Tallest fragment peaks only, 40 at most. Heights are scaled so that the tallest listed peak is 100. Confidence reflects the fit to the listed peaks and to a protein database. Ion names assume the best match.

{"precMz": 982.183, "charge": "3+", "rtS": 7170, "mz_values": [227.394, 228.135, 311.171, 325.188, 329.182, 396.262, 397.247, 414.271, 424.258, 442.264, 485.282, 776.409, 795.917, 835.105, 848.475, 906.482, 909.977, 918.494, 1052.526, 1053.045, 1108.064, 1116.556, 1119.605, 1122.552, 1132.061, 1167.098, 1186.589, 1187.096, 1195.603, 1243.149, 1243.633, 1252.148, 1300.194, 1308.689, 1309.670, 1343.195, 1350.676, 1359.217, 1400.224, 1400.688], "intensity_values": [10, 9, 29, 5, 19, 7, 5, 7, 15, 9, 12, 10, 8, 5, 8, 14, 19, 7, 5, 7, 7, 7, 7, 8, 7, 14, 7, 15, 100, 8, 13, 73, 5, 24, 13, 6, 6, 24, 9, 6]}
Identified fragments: {"y(7)": 848.48, "y(9) +RD": 1119.61, "y(13)^2": 795.92, "y(15)^2 +LD": 909.98, "y(18)^2 +VAD": 1052.53, "y(19)^2 +Q": 1116.56, "y(20)^2 +T": 1167.10, "y(21)^2 +G": 1195.60, "y(22)^2 +L": 1252.15, "y(23)^2 +I": 1308.69, "y(24)^2 +T": 1359.22, "y(24)^3": 906.48, "b(3) +AGV": 228.14, "b(4) +T": 329.18, "b(5) +I": 442.26, "b(23)^2": 1243.63, "b(25)^2 +QA": 1343.20, "y(19)-17^2": 1108.06, "y(21)-18^2": 1186.59, "y(21)-17^2": 1187.10, "y(22)-18^2": 1243.15, "y(23)-17^2": 1300.19, "y(24)-17^2": 1350.68, "y(25)-17^2": 1400.22, "b(4)-18": 311.17, "b(5)-18": 424.26, "a(5)": 414.27}
Peptide candidates:
#1 AGVTILGTQVADLDRAEDRDLFEQALK | firm
PTMs: none; Formula: C127H210N36O44; Explained intensity: 82%; Bonds covered: 13 of 26; Protein match: Carbamoyl phosphate synthase large chain (carB, Q04K48); Residues: 649-675; Organism: Streptococcus pneumoniae; Stretches of unproven order: A1-V3, V10-D12, L13-D14, R15-D18, R19-D20, L21-E23, Q24-A25, L26-K27

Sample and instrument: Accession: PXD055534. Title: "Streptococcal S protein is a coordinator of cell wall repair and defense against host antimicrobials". The biological source of the sample is Streptococcus pneumoniae D39. The sample: strain: D39; material: cell lysate; medium: C+Y medium; time: exponential phase (OD600 0.2); extract: GFP-Trap pull-down. The protease here was trypsin. Spectra from Orbitrap Exploris 480.